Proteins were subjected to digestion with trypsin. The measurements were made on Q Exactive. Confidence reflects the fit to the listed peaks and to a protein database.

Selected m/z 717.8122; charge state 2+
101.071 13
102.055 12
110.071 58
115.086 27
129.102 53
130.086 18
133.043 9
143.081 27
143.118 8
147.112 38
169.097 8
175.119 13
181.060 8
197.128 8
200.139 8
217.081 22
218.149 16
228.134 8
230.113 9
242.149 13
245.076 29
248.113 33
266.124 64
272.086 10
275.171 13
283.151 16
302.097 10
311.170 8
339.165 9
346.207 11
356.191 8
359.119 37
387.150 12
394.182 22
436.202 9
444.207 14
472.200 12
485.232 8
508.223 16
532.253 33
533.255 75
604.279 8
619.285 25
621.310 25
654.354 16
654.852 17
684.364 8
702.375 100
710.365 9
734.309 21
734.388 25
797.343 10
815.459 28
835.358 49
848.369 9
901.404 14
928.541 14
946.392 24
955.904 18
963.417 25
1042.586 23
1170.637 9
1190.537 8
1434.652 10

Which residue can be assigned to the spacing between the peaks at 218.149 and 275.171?
The gap is 57.022, which matches glycine (G), residue mass 57.021.

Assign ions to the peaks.
147.112: y1 +K
218.149: y2 +A
275.171: y3 +G
532.253: y5 +PC(cam)
619.285: y6 +S
734.309: y7 +D
835.358: y8 +T
963.417: y9 +Q
1190.537: y12 +GGL
245.076: b2 +DE
302.097: b3 +G
359.119: b4 +G
472.200: b5 +L
129.102: y1-H2O
130.086: y1-NH3
200.139: y2-H2O
946.392: y9-NH3
217.081: a2
444.207: a5
228.134: int(GGL)
356.191: int(GGLQ)
101.071: immonium Q
102.055: immonium E
133.043: immonium C(cam)

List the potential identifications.
DEGGLQTDSPC(cam)GAK (confidence 99%)

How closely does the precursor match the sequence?
Taking 717.8119 as the calculated m/z, the error equals +0.4 ppm.

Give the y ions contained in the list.
y1, y2, y3, y5, y6, y7, y8, y9 and y12.

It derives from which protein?
Ring finger protein 31 (RNF31, A0A671YEL0), residues 1019 to 1032.